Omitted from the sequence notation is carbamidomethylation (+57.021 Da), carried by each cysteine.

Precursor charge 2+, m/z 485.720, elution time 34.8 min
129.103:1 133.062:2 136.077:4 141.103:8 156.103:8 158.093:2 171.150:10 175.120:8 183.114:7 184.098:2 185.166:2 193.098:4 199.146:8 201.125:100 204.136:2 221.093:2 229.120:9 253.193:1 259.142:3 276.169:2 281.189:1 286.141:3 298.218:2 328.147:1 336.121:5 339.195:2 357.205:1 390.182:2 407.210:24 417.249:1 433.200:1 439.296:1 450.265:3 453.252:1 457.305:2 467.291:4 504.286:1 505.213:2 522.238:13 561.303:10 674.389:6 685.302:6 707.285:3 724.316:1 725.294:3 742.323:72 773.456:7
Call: DIGYN[Deamidated]MTR (confidence 0.99)
PTMs: deamidation on N5 | Formula: C40H63N11O15S | Intensity explained: 73% | Bonds covered: 6 of 7 | Protein: Frizzled-10 (FZD10, Q9ULW2) | Residues: 44-51 | Taxon: Homo sapiens | Measured neutral mass: 969.425 Da | Stretches of unproven order: D1-I2
Peak annotations: 136.077 [immonium Y], 158.093 [y1-NH3], 175.120 [y1], 193.098 [internal GY-CO], 201.125 [a2], 221.093 [internal GY], 229.120 [b2], 259.142 [y2-NH3], 276.169 [y2], 286.141 [b3], 336.121 [internal GYN[Deamidated]], 390.182 [y3-NH3], 407.210 [y3], 505.213 [y4-NH3], 522.238 [y4], 685.302 [y5], 724.316 [y6-H2O], 725.294 [y6-NH3], 742.323 [y6]

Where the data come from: organism=Homo sapiens. The peptides result from digestion with trypsin. Fragmentation was carried out by HCD.